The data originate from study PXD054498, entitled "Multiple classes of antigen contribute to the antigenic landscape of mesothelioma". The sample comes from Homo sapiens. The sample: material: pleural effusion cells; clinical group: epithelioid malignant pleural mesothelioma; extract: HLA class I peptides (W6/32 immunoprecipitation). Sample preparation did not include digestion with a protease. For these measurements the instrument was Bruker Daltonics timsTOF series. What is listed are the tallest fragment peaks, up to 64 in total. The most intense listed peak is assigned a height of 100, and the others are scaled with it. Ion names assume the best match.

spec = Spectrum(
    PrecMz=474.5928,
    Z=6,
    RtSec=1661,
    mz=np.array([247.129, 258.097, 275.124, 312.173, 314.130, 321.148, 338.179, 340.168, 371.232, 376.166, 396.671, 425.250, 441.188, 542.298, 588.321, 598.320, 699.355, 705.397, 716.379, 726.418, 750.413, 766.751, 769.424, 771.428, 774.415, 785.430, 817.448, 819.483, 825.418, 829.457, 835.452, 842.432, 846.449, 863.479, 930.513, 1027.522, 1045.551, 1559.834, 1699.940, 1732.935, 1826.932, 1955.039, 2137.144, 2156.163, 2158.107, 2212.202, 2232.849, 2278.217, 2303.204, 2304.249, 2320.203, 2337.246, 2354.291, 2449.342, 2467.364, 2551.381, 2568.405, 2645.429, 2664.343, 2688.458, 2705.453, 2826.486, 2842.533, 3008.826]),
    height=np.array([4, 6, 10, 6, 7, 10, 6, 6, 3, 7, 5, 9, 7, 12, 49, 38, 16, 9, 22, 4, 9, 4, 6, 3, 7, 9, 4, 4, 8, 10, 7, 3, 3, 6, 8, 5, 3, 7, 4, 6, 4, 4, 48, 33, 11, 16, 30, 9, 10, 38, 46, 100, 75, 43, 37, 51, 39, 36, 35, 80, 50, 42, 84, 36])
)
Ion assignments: 338.179 y2, 588.321 y4, 716.379 y5, 829.457 y6, 930.513 y7, 2354.291 y19, 785.430 y19+++, 2467.364 y20, 2568.405 y21, 2705.453 y22, 275.124 b2, 376.166 b3, 321.148 y2-NH3, 699.355 y5-NH3, 1027.522 y8-NH3, 2337.246 y19-NH3, 2449.342 y20-H2O, 2551.381 y21-NH3, 2688.458 y22-NH3, 247.129 a2, 2842.533 precursor
Putative peptide: HHTIGGSRRAAWRRRNTLQLHRY
ID confidence: 90%
Modifications: none; Molecular formula: C122H196N50O30; Calculated mass: 2841.5348 Da; Precursor error: -7.6 ppm; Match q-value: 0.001; From protein: Large ribosomal subunit protein eL15 (RPL15, P61313); Species: Homo sapiens; Order not shown by the fragments: G5-N16, L20-H21, R22-Y23